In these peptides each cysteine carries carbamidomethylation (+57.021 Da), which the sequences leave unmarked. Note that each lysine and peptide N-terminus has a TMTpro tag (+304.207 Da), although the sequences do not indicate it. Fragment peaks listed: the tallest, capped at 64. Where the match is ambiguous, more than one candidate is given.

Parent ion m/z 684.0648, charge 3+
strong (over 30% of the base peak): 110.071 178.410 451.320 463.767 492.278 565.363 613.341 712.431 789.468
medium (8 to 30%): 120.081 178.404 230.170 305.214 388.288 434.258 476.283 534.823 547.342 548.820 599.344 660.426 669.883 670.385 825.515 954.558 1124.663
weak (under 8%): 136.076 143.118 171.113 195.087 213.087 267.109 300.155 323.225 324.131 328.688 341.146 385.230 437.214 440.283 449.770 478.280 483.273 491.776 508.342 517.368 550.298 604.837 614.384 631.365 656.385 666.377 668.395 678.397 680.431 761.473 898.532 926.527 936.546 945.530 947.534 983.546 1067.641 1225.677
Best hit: EIIEHGIELFNK
Confidence: 99%
Alternatives: n/a
Chemical formula: C82[13C]14H154N18[15N]4O26; Monoisotopic mass: 2049.1756 Da; Mass error: -1.5 ppm; Bonds covered: 11 of 11; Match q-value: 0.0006; Protein: Brefeldin A-inhibited guanine nucleotide-exchange protein 2 (ARFGEF2, Q9Y6D5); Species: Homo sapiens
Assignments: 110.071 immonium H; 120.081 immonium F; 143.118 internal-GI-CO; 171.113 internal-GI; 195.087 internal-HG; 267.109 internal-EH; 300.155 internal-GIE; 305.214 whole tag; 324.131 internal-EHG; 434.258 b1+; 437.214 internal-IEHG; 451.320 y1+; 463.767 b5++; 483.273 b6-H2O++; 492.278 b6++; 547.342 b2+; 548.820 b7++; 565.363 y2+; 613.341 b8++; 631.365 y8++; 660.426 b3+; 669.883 b9++; 670.385 b9++ 13C; 678.397 parent-NH3+++; 712.431 y3+; 761.473 a4+; 789.468 b4+; 825.515 y4+; 898.532 a5+; 926.527 b5+; 936.546 y5-H2O+; 954.558 y5+; 983.546 b6+; 1067.641 y6+; 1124.663 y7+; 1225.677 b8+

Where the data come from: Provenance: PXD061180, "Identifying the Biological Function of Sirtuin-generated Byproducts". Sample source (organism): Homo sapiens. Digestion was done with trypsin. Acquisition details: instrument Orbitrap Fusion Lumos, fragmentation HCD.